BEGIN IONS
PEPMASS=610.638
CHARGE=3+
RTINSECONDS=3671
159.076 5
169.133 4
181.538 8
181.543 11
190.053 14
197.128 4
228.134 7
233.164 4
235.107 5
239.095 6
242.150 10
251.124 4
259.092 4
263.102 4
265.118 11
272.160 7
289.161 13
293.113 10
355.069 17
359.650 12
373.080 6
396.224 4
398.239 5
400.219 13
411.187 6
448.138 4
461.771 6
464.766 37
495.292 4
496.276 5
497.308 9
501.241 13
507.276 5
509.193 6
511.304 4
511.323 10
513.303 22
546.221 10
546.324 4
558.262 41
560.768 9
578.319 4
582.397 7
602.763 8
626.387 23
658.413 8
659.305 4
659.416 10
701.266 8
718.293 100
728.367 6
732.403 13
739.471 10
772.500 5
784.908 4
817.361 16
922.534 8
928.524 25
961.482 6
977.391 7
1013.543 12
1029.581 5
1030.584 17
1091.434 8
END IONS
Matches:
- SALQIIINC[+57.0215]VC[+57.0215]GPDNR (99%)
Monoisotopic mass: 1828.8924 Da
Matched intensity: 52%
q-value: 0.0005
Source protein: DDB1- and CUL4-associated factor 1 (DCAF1, Q9Y4B6)
Residues: 680-695
Species: Homo sapiens
Order taken from the database: S1-A2, P13-D14, N15-R16
Fragment assignments:
159.076 b2
228.134 int. IN
242.150 int. LQ
251.124 y4^2+
272.160 b3
289.161 y2
359.650 y6^2+
400.219 b4
495.292 b5-18
496.276 b5-17
501.241 y4
513.303 b5
546.221 y9^2+
558.262 y5
602.763 y10^2+
626.387 b6
659.305 y11^2+
701.266 y6-17
718.293 y6
739.471 b7
817.361 y7
977.391 y8
1013.543 b9
1091.434 y9

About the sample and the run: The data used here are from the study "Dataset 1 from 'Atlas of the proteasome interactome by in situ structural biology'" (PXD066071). Origin (species): Homo sapiens. Digestion enzyme: trypsin. The peptides were measured on Orbitrap Eclipse.